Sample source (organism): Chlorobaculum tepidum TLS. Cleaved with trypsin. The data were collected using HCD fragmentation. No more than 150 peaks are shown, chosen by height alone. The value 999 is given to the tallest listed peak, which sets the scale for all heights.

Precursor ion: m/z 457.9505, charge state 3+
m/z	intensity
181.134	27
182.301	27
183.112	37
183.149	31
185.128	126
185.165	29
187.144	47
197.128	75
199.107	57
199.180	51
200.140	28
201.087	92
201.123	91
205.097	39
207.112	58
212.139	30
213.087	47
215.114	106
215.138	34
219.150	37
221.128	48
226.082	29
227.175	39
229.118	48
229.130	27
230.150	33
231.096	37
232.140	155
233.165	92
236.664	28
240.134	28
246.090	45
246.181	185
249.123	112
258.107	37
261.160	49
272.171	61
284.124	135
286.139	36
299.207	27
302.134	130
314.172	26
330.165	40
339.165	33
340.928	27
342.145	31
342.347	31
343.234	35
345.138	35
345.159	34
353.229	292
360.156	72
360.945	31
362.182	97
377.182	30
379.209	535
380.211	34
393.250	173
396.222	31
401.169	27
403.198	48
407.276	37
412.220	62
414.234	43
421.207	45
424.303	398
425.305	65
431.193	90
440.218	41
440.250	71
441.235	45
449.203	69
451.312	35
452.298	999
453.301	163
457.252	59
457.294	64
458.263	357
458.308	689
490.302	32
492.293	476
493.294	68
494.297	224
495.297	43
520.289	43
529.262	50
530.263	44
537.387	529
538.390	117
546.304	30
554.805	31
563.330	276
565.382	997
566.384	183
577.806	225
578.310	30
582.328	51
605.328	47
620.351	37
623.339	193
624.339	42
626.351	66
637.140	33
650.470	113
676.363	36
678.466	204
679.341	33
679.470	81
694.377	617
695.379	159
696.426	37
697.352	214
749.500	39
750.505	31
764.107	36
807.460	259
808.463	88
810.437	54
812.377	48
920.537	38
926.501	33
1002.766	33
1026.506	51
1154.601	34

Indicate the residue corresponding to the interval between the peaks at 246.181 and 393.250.
The distance between the peaks is 147.069, which fits the residue mass of phenylalanine (F), 147.068.

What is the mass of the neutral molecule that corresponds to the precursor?
The value is 1370.830 Da, the product of (m/z − 1.00728) and 3.

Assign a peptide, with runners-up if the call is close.
RPVVILAETFVK
Estimated confidence: 99%

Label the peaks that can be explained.
y2+ 246.181; y3+ 393.250; y3++ 197.128; y4+ 494.297; y5+ 623.339; y6+ 694.377; y7+ 807.460; y8+ 920.537; b3+ 353.229; b4+ 452.298; b5+ 565.382; b6+ 678.466; b7+ 749.500; b9++ 490.302; y5-H2O+ 605.328; y6-H2O+ 676.363; a4+ 424.303; a5+ 537.387; a6+ 650.470; internal AET-H2O 284.124; internal AET 302.134; internal LAE 314.172; internal AETF 449.203; a4+ M+1 425.305; b4+ M+1 453.301; y4+ M+1 495.297; a5+ M+1 538.390; b5+ M+1 566.384; y5+ M+1 624.339; b6+ M+1 679.470; y6+ M+1 695.379; b7+ M+1 750.505; y7+ M+1 808.463
Probable co-eluting peptide: KTLDPAKDGLDIALFGR, 4+, precursor 458.26. Ions: b2+ 230.150; y2+ 232.140; b3+ 343.234; y3+ 379.209; b4+ 458.263; y4+ 492.293; y5+ 563.330; b6+ 626.351; b11+ 1154.601